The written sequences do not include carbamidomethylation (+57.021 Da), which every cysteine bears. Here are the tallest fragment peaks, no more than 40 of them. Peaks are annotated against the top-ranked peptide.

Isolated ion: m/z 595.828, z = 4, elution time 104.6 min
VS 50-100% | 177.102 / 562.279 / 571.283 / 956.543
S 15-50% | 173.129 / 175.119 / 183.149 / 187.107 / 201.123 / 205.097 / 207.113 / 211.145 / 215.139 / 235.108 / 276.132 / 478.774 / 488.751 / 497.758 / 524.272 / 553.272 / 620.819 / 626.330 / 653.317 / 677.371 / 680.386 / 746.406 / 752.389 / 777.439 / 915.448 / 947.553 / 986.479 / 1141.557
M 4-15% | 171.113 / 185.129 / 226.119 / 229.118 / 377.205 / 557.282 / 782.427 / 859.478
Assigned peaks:
746.41 y6
956.54 y8 +PI
478.77 y8^2+
680.39 b6
1141.56 b11
571.28 b11^2+
620.82 b12^2+ +V
497.76 b10-18^2+
562.28 b11-18^2+
171.11 int(VA)
173.13 int(LS-28)
183.15 int(LP-28)
185.13 int(AL)
187.11 int(SV)
201.12 int(LS)
211.15 int(LP)
215.14 int(IT)
229.12 int(EV)
ID: RSHLSVGSTSEVALPITQQELK (0.90)
Elemental formula: C102H174N30O35
Intensity explained: 54%
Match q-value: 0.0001
Source protein: Calponin-homology (CH) domain-containing protein (fln-1, U4PBJ9)
Taxon: Caenorhabditis elegans
Observed mass: 2379.283 Da
Likely co-fragmented peptide: GFAYVEFTEK [z=2] - b2 205.10, y3 377.21, y4 524.27, y5 653.32, y6 752.39, y7 915.45, y8 986.48

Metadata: Species listed for the study: Caenorhabditis elegans and Homo sapiens. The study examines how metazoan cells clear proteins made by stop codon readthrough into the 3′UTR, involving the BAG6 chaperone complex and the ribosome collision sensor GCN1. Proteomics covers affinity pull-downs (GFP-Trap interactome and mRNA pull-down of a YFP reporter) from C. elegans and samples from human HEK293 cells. Digestion enzyme: trypsin. Acquisition: HCD on Q Exactive HF.